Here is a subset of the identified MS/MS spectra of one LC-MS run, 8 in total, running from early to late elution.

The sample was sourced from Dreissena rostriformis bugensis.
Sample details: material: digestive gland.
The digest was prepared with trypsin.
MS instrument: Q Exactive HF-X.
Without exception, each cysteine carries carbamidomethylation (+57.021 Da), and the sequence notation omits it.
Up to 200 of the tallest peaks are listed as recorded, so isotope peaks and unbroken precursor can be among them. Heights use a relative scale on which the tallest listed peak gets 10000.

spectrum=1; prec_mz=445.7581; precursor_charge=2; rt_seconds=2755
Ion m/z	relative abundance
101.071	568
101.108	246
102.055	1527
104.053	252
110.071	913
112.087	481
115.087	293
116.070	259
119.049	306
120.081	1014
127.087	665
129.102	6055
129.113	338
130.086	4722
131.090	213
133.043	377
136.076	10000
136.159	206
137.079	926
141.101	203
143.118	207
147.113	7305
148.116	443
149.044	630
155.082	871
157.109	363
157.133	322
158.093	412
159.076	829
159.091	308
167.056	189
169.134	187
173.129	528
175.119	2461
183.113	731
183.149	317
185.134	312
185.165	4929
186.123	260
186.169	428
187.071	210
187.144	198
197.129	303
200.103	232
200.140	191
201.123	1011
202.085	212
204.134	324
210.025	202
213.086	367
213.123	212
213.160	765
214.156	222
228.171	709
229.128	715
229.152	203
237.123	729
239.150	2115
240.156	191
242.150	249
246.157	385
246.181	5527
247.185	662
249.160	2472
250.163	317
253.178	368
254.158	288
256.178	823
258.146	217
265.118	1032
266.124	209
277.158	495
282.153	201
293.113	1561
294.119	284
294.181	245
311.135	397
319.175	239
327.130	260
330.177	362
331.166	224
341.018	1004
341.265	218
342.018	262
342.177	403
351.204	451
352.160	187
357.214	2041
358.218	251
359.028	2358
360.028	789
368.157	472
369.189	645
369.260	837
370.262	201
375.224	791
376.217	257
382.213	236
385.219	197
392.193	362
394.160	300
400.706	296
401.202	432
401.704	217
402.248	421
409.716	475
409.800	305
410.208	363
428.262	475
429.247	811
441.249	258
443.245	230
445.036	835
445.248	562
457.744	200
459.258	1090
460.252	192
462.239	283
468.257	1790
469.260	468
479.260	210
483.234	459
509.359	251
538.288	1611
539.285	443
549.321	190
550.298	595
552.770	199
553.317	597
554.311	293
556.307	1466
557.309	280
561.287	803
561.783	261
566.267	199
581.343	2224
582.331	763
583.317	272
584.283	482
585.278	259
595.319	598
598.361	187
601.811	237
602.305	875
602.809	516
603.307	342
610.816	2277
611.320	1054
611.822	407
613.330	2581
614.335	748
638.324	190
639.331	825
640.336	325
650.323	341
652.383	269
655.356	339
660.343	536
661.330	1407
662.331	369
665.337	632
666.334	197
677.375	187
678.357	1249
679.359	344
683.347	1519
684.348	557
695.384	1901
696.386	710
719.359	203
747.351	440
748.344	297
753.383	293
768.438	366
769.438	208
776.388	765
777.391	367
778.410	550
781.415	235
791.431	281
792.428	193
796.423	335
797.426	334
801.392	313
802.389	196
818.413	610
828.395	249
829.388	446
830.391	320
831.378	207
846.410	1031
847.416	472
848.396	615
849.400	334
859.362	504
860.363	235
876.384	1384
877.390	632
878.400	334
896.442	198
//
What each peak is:
m/z 147.113: y1+ +K
m/z 294.181: y2+ +F
m/z 351.204: y3+ +G
m/z 479.260: y4+ +Q
m/z 550.298: y5+ +A
m/z 678.357: y6+ +Q
m/z 213.160: b2+ +VI
m/z 129.102: y1-H2O+
m/z 130.086: y1-NH3+
m/z 277.158: y2-NH3+
m/z 462.239: y4-NH3+
m/z 661.330: y6-NH3+
m/z 331.166: y6-NH3++
m/z 185.165: a2+
m/z 101.071: Imm-Q
m/z 101.108: Imm-K
m/z 120.081: Imm-F
m/z 131.090: y1-NH3+ M+1
m/z 148.116: y1+ M+1
m/z 186.169: a2+ M+1
m/z 662.331: y6-NH3+ M+1
m/z 679.359: y6+ M+1
What it could be:
- VIQAQGFK 95%
Precursor error: -0.6 ppm | Cleavages seen: 6 of 7 | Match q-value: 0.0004

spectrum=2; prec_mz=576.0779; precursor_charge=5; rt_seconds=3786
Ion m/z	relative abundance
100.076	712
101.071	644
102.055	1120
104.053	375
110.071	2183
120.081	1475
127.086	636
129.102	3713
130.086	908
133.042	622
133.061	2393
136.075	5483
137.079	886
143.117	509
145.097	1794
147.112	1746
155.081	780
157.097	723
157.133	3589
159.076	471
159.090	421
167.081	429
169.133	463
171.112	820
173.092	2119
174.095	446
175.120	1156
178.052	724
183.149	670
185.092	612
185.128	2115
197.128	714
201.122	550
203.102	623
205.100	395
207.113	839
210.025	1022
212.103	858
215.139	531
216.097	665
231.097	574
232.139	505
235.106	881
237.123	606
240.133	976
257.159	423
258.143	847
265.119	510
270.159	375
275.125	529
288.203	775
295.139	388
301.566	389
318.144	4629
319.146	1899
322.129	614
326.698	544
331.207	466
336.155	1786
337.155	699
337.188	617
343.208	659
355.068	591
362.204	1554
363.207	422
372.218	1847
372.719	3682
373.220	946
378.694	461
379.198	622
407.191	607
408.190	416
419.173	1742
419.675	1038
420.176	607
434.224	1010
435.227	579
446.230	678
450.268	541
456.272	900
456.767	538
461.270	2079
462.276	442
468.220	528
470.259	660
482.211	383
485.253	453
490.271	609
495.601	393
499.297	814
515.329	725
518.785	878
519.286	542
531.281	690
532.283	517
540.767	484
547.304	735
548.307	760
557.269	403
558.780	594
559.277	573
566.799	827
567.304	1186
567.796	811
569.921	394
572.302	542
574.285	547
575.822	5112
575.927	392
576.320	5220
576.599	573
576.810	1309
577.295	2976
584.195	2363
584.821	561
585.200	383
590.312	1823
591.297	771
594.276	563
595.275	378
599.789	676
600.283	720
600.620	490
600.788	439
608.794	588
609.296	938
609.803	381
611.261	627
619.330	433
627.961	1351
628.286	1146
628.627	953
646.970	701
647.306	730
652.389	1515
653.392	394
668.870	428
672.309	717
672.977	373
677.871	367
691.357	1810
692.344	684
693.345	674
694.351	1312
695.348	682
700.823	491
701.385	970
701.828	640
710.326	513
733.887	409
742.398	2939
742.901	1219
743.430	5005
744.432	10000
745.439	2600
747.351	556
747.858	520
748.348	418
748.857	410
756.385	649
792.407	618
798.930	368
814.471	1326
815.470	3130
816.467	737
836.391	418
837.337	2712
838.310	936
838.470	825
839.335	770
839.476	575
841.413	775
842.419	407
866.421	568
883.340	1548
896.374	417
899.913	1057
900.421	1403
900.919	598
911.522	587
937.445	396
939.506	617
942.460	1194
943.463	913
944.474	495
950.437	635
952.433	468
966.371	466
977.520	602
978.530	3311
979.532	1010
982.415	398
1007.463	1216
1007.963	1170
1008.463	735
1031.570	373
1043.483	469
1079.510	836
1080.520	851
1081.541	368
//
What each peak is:
m/z 147.112: y1+ +K
m/z 362.204: y3+ +SQ
m/z 461.270: y4+ +V
m/z 590.312: y5+ +E
m/z 691.357: y6+ +T
m/z 792.407: y7+ +T
m/z 185.128: b2+ +AL
m/z 482.211: b4+ +CH
m/z 611.261: b5+ +E
m/z 710.326: b6+ +V
m/z 557.269: b14+++
m/z 899.913: b15++ +E
m/z 600.283: b15+++
m/z 950.437: b16++ +T
m/z 1007.463: b18++ +GG
m/z 129.102: y1-H2O+
m/z 130.086: y1-NH3+
m/z 257.159: y2-H2O+
m/z 258.143: y2-NH3+
m/z 173.092: y3-NH3++
m/z 572.302: y5-H2O+
m/z 157.133: a2+
m/z 101.071: Imm-Q
m/z 102.055: Imm-E
m/z 110.071: Imm-H
m/z 120.081: Imm-F
m/z 133.042: Imm-C(cam)
m/z 363.207: y3+ M+1
m/z 462.276: y4+ M+1
m/z 600.620: b15+++ M+1
m/z 900.421: b15++ M+1
m/z 900.919: b15++ M+2
m/z 1007.963: b18++ M+1
m/z 1008.463: b18++ M+2
What it could be:
- ALCHEVHTFRPFSSETGGATTEVSQK 90%
Precursor error: -1.0 ppm | Cleavages seen: 14 of 25 | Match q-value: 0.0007

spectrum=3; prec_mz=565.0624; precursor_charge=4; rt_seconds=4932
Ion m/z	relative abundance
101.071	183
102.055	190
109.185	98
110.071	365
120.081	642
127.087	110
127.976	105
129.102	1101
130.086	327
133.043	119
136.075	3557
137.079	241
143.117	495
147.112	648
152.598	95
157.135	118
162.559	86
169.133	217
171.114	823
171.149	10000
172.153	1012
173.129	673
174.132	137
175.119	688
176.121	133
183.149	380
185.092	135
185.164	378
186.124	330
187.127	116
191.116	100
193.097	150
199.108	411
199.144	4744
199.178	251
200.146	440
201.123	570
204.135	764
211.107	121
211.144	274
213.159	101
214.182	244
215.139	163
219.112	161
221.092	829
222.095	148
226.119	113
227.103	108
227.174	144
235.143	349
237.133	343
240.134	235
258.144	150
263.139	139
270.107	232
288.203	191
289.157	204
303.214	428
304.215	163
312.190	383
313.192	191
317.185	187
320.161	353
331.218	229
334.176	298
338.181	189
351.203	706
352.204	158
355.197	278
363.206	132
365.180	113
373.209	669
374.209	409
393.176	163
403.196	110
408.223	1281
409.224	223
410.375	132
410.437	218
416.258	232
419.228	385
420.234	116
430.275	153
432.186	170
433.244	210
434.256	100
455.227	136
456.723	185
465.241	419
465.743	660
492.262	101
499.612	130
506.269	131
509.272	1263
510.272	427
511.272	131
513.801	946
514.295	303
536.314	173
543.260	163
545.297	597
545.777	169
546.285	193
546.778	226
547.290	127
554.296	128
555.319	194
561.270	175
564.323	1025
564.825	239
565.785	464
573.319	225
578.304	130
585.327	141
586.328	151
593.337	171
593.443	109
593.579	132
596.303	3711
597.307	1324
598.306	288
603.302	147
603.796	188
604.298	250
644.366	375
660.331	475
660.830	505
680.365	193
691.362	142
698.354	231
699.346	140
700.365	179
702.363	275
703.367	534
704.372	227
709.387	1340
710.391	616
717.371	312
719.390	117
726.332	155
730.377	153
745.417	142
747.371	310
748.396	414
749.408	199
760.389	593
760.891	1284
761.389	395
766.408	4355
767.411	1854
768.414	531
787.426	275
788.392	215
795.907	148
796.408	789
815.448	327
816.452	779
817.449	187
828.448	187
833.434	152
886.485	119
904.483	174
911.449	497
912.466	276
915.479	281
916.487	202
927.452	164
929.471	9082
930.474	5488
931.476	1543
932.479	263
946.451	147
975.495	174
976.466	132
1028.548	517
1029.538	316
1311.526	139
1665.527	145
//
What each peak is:
m/z 175.119: y1+ +R
m/z 288.203: y2+ +L
m/z 416.258: y3+ +Q
m/z 545.297: y4+ +E
m/z 644.366: y5+ +V
m/z 745.417: y6+ +T
m/z 373.209: y6++
m/z 237.133: b2+ +VH
m/z 338.181: b3+ +T
m/z 536.314: b5+ +VV
m/z 700.365: b13++
m/z 795.907: y14-H2O++
m/z 796.408: y14-NH3++
m/z 585.327: b11-H2O++
m/z 691.362: b13-H2O++
m/z 748.396: b14-NH3++
m/z 912.466: b17-H2O++
m/z 101.071: Imm-Q
m/z 102.055: Imm-E
m/z 110.071: Imm-H
m/z 176.121: y1+ M+1
What it could be:
- VHTVVISVQHSPDITVEQLR 90%
Precursor error: -0.9 ppm | Cleavages seen: 10 of 19 | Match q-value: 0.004
Probable co-eluting peptide: VVYGISTGFGK (2+), giving y1+ 147.112, b2+ 199.144, y2+ 204.135, y3+ 351.203, y4+ 408.223, b4+ 419.228, y5+ 509.272, y6+ 596.303, y7+ 709.387, y8+ 766.408, y9+ 929.471

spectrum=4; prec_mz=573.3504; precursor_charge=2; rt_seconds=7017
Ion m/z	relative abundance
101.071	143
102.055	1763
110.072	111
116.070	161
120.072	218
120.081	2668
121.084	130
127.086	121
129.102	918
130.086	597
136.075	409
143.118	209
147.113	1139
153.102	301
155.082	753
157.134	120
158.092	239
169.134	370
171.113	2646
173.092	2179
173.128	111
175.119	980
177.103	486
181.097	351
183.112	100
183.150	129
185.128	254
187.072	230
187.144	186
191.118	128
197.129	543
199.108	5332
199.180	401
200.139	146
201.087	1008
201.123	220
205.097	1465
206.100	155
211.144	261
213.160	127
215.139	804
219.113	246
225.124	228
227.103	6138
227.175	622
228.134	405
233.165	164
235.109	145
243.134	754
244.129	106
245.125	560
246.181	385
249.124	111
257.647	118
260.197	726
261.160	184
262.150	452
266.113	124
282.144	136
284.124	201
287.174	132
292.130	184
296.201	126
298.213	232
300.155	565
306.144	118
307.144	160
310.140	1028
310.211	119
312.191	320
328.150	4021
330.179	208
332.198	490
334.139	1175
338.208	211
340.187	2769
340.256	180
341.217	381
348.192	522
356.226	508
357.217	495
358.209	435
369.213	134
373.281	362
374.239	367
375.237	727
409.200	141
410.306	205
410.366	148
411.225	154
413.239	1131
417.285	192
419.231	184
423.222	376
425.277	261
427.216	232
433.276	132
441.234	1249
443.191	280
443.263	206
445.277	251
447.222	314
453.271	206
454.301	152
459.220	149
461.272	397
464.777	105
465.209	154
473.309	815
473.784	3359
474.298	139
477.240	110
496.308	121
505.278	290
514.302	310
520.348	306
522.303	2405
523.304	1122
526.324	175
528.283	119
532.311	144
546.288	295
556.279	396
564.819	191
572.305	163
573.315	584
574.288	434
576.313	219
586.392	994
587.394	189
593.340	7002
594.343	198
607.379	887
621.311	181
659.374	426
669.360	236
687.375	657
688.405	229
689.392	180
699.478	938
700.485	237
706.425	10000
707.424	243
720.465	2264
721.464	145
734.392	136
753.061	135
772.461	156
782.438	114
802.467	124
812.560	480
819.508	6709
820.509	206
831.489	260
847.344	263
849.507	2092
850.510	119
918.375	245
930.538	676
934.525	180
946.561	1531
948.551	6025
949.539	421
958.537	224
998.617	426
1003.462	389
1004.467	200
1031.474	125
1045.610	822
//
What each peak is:
m/z 147.113: y1+ +K
m/z 246.181: y2+ +V
m/z 374.239: y3+ +Q
m/z 473.309: y4+ +V
m/z 586.392: y5+ +L
m/z 699.478: y6+ +L
m/z 812.560: y7+ +L
m/z 998.617: y9+ +GE
m/z 205.097: b2+ +FG
m/z 334.139: b3+ +E
m/z 447.222: b4+ +L
m/z 772.461: b7+ +LLV
m/z 129.102: y1-H2O+
m/z 130.086: y1-NH3+
m/z 356.226: y3-H2O+
m/z 357.217: y3-NH3+
m/z 177.103: a2+
m/z 306.144: a3+
m/z 419.231: a4+
m/z 101.071: Imm-Q
m/z 102.055: Imm-E
m/z 120.081: Imm-F
m/z 121.084: Imm-F M+1
m/z 206.100: b2+ M+1
m/z 587.394: y5+ M+1
m/z 700.485: y6+ M+1
What it could be:
- FGELLLVQVK 90%
Precursor error: +0.6 ppm | Cleavages seen: 9 of 9 | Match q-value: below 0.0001

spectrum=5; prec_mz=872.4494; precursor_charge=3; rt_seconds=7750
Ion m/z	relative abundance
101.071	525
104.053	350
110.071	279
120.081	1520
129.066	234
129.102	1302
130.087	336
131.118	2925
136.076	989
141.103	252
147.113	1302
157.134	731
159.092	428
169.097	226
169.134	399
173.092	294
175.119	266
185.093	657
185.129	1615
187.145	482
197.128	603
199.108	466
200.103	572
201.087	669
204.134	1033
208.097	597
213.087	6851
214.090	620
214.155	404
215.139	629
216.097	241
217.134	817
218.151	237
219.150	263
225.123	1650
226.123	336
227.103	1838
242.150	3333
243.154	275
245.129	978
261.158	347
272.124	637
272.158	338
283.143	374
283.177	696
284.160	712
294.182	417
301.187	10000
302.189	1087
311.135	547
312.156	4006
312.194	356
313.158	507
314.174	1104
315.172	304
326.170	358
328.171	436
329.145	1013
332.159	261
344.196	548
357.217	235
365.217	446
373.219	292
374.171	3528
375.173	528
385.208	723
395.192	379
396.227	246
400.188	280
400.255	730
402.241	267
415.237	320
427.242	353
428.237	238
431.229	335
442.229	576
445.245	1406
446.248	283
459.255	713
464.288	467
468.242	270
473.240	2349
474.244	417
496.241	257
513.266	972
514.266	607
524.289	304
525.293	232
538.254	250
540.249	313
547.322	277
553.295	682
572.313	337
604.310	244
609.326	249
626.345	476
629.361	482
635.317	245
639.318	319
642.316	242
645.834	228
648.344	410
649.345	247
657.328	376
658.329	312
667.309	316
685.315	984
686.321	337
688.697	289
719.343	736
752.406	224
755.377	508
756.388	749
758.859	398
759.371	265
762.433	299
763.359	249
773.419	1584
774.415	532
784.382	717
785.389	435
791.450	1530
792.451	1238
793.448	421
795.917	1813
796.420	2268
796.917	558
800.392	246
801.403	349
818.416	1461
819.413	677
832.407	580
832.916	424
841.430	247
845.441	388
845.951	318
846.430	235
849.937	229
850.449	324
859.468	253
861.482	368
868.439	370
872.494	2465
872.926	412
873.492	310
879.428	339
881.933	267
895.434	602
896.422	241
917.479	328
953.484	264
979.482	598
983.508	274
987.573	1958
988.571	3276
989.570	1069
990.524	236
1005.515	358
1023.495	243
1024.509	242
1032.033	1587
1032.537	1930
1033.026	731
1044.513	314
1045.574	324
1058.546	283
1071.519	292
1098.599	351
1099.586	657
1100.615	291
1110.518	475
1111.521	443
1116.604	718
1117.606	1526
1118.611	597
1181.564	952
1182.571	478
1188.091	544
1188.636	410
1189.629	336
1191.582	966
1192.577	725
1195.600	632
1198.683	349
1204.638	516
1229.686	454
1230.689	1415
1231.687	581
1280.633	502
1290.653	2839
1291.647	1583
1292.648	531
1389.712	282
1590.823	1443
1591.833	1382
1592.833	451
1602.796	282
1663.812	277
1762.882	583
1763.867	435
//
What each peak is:
m/z 147.113: y1+ +K
m/z 204.134: y2+ +G
m/z 301.187: y3+ +P
m/z 400.255: y4+ +V
m/z 547.322: y5+ +F
m/z 773.419: y7+ +PE
m/z 1058.546: y10+ +ADV
m/z 1195.600: y11+ +H
m/z 1590.823: y15+
m/z 795.917: y15++
m/z 983.508: y18++ +EFV
m/z 1032.033: y19++ +P
m/z 242.150: b2+ +LQ
m/z 553.295: b5+ +PDV
m/z 129.102: y1-H2O+
m/z 130.087: y1-NH3+
m/z 283.177: y3-H2O+
m/z 284.160: y3-NH3+
m/z 756.388: y7-NH3+
m/z 428.237: y8-NH3++
m/z 225.123: b2-NH3+
m/z 214.155: a2+
m/z 283.143: int(PGQ)
m/z 312.156: int(PDV)
m/z 326.170: int(VPE)
m/z 344.196: int(FVP)
m/z 374.171: int(PEF)
m/z 396.227: int(PGQL)
m/z 473.240: int(VPEF)
m/z 538.254: int(PDVPE)
m/z 685.315: int(PDVPEF)
m/z 101.071: Imm-Q
m/z 110.071: Imm-H
m/z 120.081: Imm-F
m/z 243.154: b2+ M+1
m/z 302.189: y3+ M+1
m/z 313.158: int(PDV) M+1
m/z 375.173: int(PEF) M+1
m/z 474.244: int(VPEF) M+1
m/z 686.321: int(PDVPEF) M+1
m/z 796.420: y15++ M+1
m/z 796.917: y15++ M+2
m/z 1032.537: y19++ M+1
m/z 1591.833: y15+ M+1
m/z 1592.833: y15+ M+2
What it could be:
- LQPDVPEFVPGQLHADVPEFVPGK 90%
Precursor error: -6.4 ppm | Cleavages seen: 12 of 23 | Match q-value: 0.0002

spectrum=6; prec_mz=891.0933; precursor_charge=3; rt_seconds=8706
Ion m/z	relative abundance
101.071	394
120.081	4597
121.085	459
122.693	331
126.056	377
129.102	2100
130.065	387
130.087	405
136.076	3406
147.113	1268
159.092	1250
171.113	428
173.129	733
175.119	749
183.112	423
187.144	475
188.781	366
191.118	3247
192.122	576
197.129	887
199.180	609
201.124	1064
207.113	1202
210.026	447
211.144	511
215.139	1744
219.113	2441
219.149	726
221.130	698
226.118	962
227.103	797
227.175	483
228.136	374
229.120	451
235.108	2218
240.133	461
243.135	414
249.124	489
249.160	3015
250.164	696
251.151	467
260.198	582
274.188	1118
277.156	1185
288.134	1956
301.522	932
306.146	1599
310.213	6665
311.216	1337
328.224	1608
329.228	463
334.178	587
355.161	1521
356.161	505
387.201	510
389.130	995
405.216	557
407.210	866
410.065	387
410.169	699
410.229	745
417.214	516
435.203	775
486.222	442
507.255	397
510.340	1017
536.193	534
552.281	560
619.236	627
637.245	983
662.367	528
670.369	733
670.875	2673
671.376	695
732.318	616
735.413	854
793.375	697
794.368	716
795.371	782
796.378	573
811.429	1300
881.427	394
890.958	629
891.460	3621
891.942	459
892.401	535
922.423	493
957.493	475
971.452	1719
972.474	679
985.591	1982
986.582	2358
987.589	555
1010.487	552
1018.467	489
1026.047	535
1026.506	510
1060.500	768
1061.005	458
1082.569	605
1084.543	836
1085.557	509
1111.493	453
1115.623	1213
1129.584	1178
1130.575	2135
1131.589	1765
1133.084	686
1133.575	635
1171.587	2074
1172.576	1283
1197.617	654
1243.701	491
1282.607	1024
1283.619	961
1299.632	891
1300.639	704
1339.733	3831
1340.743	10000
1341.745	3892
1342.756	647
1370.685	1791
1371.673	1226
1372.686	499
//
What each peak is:
m/z 147.113: y1+ +K
m/z 260.198: y2+ +I
m/z 187.144: y3++ +I
m/z 510.340: y4+ +H
m/z 811.429: y7+ +GED
m/z 971.452: y8+ +C
m/z 1084.543: y9+ +L
m/z 1171.587: y10+ +S
m/z 1299.632: y11+ +Q
m/z 1370.685: y12+ +A
m/z 1060.500: y19++
m/z 219.113: b2+ +AF
m/z 306.146: b3+ +S
m/z 552.281: b5+ +FV
m/z 129.102: y1-H2O+
m/z 130.087: y1-NH3+
m/z 1282.607: y11-NH3+
m/z 288.134: b3-H2O+
m/z 435.203: b4-H2O+
m/z 191.118: a2+
m/z 334.178: int(SFV)
m/z 389.130: int(SDAD)
m/z 101.071: Imm-Q
m/z 120.081: Imm-F
m/z 121.085: Imm-F M+1
m/z 192.122: a2+ M+1
m/z 1061.005: y19++ M+1
m/z 1283.619: y11-NH3+ M+1
m/z 1300.639: y11+ M+1
What it could be:
- AFSFVTFSDADIAQSLCGEDHIIK 99%
Precursor error: -2.1 ppm | Cleavages seen: 13 of 23 | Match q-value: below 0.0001

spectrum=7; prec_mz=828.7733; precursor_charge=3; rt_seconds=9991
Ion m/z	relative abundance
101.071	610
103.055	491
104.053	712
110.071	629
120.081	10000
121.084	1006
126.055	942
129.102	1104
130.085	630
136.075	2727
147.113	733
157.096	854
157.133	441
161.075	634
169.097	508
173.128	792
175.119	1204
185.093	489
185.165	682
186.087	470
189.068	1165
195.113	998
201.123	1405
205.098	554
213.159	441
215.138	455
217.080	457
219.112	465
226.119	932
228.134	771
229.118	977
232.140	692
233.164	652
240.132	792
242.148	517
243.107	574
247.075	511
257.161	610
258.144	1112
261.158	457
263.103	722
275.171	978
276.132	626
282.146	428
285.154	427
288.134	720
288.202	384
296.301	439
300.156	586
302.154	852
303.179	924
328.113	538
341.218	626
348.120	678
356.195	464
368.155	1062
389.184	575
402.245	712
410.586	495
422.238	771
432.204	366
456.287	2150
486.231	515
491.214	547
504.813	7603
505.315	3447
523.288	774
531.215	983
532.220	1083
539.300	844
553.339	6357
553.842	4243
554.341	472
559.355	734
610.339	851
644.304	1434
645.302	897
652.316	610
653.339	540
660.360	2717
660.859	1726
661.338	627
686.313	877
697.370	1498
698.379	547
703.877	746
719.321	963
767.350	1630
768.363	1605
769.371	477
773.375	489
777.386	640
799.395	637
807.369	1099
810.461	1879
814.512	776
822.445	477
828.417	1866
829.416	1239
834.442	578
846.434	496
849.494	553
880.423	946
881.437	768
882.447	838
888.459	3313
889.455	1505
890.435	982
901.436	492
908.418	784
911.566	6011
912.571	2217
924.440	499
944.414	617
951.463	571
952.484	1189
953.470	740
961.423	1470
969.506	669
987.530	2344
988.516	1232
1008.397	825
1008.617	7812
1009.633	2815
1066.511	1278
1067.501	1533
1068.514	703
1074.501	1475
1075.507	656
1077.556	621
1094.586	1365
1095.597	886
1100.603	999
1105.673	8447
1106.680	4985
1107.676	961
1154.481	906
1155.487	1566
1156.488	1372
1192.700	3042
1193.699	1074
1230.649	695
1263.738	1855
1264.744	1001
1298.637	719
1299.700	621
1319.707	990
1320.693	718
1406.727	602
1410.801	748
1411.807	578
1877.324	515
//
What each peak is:
m/z 175.119: y1+ +R
m/z 288.202: y2+ +L
m/z 559.355: y5+ +LTG
m/z 814.512: y8+ +AAI
m/z 911.566: y9+ +P
m/z 456.287: y9++
m/z 1008.617: y10+ +P
m/z 504.813: y10++
m/z 1105.673: y11+ +P
m/z 553.339: y11++
m/z 1192.700: y12+ +S
m/z 1263.738: y13+ +A
m/z 1410.801: y14+ +F
m/z 189.068: b2+ +GM
m/z 302.154: b3+ +L
m/z 389.184: b4+ +S
m/z 719.321: b7+ +CAV
m/z 961.423: b10+ +AGN
m/z 1074.501: b11+ +I
m/z 810.461: y16-H2O++
m/z 161.075: a2+
m/z 157.096: int(SP-CO)
m/z 169.097: int(PA)
m/z 173.128: int(LS-CO)
m/z 185.093: int(SP)
m/z 195.113: int(PP)
m/z 201.123: int(LS)
m/z 215.138: int(LT)
m/z 219.112: int(FA)
m/z 228.134: int(NI)
m/z 233.164: int(IF-CO)
m/z 240.132: int(PAA)
m/z 242.148: int(AVA)
m/z 243.107: int(AGN)
m/z 261.158: int(IF)
m/z 282.146: int(SPP)
m/z 285.154: int(GNI)
m/z 104.053: Imm-M
m/z 120.081: Imm-F
m/z 121.084: Imm-F M+1
m/z 505.315: y10++ M+1
m/z 553.842: y11++ M+1
m/z 554.341: y11++ M+2
m/z 912.571: y9+ M+1
m/z 1075.507: b11+ M+1
m/z 1106.680: y11+ M+1
m/z 1107.676: y11+ M+2
m/z 1193.699: y12+ M+1
m/z 1264.744: y13+ M+1
m/z 1411.807: y14+ M+1
What it could be:
- GMLSCAVAGNIFASPPPAAILTGLR 99%
Precursor error: -1.9 ppm | Cleavages seen: 15 of 24 | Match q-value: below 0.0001
Probable co-eluting peptide: TEHYLYTMDFLDAIDETFQK (3+), giving y1+ 147.113, y2+ 275.171, b3+ 368.155, y3+ 422.238, y4+ 523.288, b4+ 531.215, b5+ 644.304, y6+ 767.350, b6+ 807.369, b7+ 908.418, b9+ 1154.481

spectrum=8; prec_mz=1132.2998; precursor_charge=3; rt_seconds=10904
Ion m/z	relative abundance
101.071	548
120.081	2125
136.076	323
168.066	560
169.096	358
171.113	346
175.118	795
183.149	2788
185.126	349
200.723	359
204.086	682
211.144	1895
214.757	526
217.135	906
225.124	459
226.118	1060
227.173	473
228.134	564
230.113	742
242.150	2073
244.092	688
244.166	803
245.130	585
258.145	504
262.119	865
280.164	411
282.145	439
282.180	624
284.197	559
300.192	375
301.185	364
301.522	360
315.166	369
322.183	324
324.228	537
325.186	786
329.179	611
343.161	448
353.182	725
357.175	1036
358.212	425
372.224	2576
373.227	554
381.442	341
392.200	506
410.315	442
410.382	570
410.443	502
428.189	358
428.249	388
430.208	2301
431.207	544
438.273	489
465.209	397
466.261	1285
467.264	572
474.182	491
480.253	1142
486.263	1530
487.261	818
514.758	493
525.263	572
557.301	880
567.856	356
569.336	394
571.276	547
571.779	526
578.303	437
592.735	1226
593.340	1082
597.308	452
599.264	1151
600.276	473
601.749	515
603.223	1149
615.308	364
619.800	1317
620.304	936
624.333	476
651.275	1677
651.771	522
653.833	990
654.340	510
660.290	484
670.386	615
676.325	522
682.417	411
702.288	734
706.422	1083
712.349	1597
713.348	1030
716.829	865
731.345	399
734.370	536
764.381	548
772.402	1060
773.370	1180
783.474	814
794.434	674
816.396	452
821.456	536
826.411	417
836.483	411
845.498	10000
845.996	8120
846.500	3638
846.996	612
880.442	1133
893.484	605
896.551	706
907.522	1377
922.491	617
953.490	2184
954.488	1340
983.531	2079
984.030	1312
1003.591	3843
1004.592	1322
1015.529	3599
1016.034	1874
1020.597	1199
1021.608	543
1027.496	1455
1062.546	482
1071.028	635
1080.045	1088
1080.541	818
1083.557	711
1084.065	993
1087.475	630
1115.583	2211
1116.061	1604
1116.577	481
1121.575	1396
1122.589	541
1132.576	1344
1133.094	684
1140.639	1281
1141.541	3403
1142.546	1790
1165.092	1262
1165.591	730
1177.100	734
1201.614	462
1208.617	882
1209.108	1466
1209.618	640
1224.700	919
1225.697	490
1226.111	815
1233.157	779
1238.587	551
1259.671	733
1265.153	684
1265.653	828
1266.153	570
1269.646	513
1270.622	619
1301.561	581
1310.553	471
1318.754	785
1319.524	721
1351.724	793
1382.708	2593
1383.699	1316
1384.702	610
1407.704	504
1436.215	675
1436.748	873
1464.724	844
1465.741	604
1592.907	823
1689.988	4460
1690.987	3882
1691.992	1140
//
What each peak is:
m/z 372.224: y3+ +PQK
m/z 486.263: y4+ +N
m/z 557.301: y5+ +A
m/z 670.386: y6+ +L
m/z 783.474: y7+ +L
m/z 896.551: y8+ +L
m/z 1592.907: y15+
m/z 1689.988: y16+ +P
m/z 845.498: y16++
m/z 242.150: b2+ +LQ
m/z 624.333: b6+
m/z 953.490: b9+ +TDL
m/z 1121.575: b11+ +PA
m/z 1382.708: b13+ +FN
m/z 258.145: y2-NH3+
m/z 836.483: y16-H2O++
m/z 225.124: b2-NH3+
m/z 282.145: int(PPS)
m/z 282.180: int(LPA)
m/z 324.228: int(PIL)
m/z 325.186: int(NPI)
m/z 329.179: int(TQV)
m/z 353.182: int(PPSA)
m/z 430.208: int(PAFN)
m/z 438.273: int(NPIL)
m/z 466.261: int(PPSAI)
m/z 599.264: int(PPSTTD)
m/z 101.071: Imm-Q
m/z 120.081: Imm-F
m/z 373.227: y3+ M+1
m/z 431.207: int(PAFN) M+1
m/z 467.264: int(PPSAI) M+1
m/z 845.996: y16++ M+1
m/z 846.500: y16++ M+2
m/z 846.996: y16++ M+3
m/z 954.488: b9+ M+1
m/z 1690.987: y16+ M+1
m/z 1691.992: y16+ M+2
What it could be:
- LQPPSTTDLPAFNPILPPSAITQVLLLANPQK 90%
Precursor error: -4.0 ppm | Cleavages seen: 13 of 31 | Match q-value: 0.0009